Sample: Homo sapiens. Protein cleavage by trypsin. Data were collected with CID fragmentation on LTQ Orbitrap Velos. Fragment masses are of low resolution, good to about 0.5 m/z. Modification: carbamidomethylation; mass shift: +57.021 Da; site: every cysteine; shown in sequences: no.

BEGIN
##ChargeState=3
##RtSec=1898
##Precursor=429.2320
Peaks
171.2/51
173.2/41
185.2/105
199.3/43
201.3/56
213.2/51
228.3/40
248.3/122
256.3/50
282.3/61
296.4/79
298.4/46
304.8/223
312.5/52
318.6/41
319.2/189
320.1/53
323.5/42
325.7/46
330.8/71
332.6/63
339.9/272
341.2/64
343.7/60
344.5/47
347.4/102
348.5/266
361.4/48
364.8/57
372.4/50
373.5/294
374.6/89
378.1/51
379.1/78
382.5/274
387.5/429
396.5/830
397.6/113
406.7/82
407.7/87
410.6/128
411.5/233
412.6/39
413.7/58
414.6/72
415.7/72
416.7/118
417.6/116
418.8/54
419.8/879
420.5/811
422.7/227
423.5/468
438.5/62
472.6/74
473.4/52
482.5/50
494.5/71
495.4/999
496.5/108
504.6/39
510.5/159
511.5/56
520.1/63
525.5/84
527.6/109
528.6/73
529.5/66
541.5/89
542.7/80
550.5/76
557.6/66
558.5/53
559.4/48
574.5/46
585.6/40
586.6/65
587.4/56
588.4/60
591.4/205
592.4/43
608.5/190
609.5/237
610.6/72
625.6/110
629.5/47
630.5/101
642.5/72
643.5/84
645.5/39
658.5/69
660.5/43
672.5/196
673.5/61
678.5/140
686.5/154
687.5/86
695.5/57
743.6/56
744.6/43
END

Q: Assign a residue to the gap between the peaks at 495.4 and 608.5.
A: Gap 113.1: leucine or isoleucine (L/I), residue mass 113.1.

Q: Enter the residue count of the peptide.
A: It has 13 residues.

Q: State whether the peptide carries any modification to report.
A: Yes, the peptide is modified: a heavy SILAC label on K13.

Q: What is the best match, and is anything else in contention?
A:
#1 GEHPGLSIGDVAK[+6.0201] (prob. 0.90)

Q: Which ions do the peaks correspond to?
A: 438.5 (y4); 495.4 (y5); 248.3 (y5²⁺); 608.5 (y6); 304.8 (y6²⁺); 695.5 (y7); 348.5 (y7²⁺); 410.6 (y12³⁺); 591.4 (b6); 678.5 (b7); 396.5 (b8²⁺); 387.5 (b8-H2O²⁺); 423.5 (precursor-H2O³⁺); 496.5 (y5 isotope); 592.4 (b6 isotope)

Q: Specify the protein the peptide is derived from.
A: High mobility group protein B1 (HMGB1, P09429), residues 115 to 127; number of other genes with the same peptide: 1.

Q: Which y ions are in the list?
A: y4, y5, y6, y7 and y12.